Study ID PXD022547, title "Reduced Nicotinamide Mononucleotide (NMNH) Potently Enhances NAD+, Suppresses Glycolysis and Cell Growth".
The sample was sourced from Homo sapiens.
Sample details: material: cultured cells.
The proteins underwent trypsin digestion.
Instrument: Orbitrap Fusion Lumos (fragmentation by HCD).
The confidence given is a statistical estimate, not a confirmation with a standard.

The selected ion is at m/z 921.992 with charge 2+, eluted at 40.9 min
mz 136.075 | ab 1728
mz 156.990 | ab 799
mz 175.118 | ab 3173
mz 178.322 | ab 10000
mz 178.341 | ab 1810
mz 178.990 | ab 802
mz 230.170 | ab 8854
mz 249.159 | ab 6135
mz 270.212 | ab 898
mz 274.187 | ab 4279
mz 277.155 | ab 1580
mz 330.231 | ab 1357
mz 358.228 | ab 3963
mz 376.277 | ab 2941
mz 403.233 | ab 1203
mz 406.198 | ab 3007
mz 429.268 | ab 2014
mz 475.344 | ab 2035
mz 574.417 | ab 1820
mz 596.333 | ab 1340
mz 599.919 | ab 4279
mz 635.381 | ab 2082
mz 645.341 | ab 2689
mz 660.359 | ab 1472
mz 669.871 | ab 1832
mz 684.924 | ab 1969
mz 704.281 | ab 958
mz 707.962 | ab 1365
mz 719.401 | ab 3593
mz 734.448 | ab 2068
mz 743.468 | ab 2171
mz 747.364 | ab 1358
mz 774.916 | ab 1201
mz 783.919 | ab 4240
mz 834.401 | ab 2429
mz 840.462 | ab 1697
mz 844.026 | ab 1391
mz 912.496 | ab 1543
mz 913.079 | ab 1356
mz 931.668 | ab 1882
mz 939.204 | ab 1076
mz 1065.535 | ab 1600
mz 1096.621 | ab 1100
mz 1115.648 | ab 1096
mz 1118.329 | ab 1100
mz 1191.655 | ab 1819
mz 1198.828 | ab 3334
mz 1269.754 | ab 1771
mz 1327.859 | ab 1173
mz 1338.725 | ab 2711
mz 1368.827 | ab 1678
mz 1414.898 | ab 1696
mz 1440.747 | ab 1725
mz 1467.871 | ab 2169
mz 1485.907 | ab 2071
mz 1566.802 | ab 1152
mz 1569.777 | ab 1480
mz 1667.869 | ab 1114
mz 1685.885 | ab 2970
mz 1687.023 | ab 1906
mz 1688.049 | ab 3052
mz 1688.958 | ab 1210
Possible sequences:
  YIEVFK[+229.1629]SSQEEVR - high
Mods: a TMT 6/10/11-plex tag on K6 | Formula: C80[13C]4H132N19[15N]O26 | Calculated mass: 1841.9726 Da | Explained intensity: 40% | Bond coverage: 10 of 12 | Source protein: Heterogeneous nuclear ribonucleoprotein F (HNRNPF, P52597) | Residues: 180-192 | Order not fixed by the main ion series: S8-E10
Peak identities:
mz,ion
136.08,imm(Y)
175.12,y1
230.17,whole tag
249.16,a2
274.19,y2
277.16,b2
403.23,y3
406.20,b3
596.33,y8^2+
669.87,y9^2+
719.40,y10^2+
747.36,y6
774.92,y11-H2O^2+
783.92,y11^2+
834.40,y7
840.46,y12^2+
1096.62,b7
1191.66,y8
1338.73,y9
1440.75,b10
1569.78,b11